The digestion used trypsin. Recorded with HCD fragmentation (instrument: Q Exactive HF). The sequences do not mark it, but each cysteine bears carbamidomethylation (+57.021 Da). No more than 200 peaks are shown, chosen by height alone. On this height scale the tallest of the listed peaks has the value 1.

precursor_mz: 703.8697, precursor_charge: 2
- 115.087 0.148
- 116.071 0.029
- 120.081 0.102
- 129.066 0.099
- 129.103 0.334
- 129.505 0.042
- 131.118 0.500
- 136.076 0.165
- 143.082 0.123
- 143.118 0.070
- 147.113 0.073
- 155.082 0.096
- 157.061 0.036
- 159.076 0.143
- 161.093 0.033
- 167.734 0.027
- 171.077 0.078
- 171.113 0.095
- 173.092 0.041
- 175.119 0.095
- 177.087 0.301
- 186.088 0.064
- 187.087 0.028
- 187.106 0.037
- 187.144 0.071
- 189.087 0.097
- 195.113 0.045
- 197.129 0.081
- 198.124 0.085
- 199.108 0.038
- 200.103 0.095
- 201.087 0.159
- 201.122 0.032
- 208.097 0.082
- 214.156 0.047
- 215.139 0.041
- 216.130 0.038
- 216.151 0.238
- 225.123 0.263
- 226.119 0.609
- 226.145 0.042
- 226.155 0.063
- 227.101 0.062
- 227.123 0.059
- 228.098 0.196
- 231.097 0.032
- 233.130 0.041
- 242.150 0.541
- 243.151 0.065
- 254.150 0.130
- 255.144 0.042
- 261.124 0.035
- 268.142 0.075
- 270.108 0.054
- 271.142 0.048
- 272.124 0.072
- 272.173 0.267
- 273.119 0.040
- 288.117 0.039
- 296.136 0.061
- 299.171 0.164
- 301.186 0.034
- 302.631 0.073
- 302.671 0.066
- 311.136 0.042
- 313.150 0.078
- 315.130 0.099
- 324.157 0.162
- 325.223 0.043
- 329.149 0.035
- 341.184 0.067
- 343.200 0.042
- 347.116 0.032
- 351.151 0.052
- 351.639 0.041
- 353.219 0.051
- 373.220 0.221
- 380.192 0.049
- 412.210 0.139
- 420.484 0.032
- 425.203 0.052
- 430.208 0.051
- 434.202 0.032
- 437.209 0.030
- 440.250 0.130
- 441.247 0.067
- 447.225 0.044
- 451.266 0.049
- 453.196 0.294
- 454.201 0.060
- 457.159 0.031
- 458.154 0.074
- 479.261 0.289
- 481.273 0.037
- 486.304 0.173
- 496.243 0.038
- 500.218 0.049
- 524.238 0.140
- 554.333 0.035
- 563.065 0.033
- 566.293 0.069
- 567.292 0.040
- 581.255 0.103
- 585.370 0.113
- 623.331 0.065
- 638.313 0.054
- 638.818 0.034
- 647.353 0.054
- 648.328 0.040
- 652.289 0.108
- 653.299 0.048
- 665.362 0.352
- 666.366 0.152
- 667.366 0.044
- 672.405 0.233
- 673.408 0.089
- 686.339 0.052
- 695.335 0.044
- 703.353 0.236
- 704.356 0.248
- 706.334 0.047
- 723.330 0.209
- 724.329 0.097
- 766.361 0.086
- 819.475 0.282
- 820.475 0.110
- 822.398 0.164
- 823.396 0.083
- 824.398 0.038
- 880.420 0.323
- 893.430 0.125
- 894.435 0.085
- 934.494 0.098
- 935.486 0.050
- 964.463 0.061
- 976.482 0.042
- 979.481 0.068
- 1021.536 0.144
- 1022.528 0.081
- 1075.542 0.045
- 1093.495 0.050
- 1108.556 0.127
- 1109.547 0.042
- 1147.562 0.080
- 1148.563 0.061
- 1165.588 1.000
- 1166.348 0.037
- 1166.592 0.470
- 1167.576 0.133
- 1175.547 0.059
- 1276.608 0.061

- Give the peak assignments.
  m/z 175.119: y1
m/z 272.173: y2
m/z 373.220: y3
m/z 486.304: y4
m/z 585.370: y5
m/z 672.405: y6
m/z 819.475: y7
m/z 934.494: y8
m/z 1021.536: y9
m/z 1108.556: y10
m/z 1165.588: y11
m/z 242.150: b2
m/z 299.171: b3
m/z 255.144: y2-NH3
m/z 1147.562: y11-H2O
m/z 1276.608: y12-NH3
m/z 638.313: y12-H2O^2
m/z 225.123: b2-NH3
m/z 214.156: a2
m/z 273.119: int(QGS)
m/z 120.081: imm. F
m/z 243.151: b2 isotope
m/z 638.818: y12-H2O^2 isotope
m/z 673.408: y6 isotope
m/z 820.475: y7 isotope
m/z 1148.563: y11-H2O isotope
m/z 1166.592: y11 isotope

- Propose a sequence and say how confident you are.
  1. IQGSSDFSVLTPR	0.99

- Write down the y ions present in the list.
  y1, y2, y3, y4, y5, y6, y7, y8, y9, y10 and y11.

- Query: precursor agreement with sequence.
  The m/z calculates to 703.8673, so the error is +3.3 ppm.

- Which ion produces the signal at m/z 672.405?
  The peak at m/z 672.405 comes from y6, that is, the last 6 residues (SVLTPR), charge 1+.